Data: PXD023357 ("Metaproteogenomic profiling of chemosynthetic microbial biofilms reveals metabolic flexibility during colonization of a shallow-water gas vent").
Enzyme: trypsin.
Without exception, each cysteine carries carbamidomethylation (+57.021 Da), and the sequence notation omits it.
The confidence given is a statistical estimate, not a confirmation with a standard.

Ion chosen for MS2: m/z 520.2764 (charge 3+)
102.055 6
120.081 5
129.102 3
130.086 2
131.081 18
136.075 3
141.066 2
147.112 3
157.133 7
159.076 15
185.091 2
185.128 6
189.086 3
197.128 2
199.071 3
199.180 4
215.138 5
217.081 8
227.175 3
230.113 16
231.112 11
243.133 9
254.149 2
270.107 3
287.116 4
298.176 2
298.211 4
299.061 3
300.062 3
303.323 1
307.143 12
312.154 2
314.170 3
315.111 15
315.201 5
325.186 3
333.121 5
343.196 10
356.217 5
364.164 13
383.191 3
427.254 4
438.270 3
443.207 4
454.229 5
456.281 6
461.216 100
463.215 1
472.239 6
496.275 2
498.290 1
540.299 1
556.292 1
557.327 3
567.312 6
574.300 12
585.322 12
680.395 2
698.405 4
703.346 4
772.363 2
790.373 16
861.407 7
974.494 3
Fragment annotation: nothing assigned
ID: no reliable match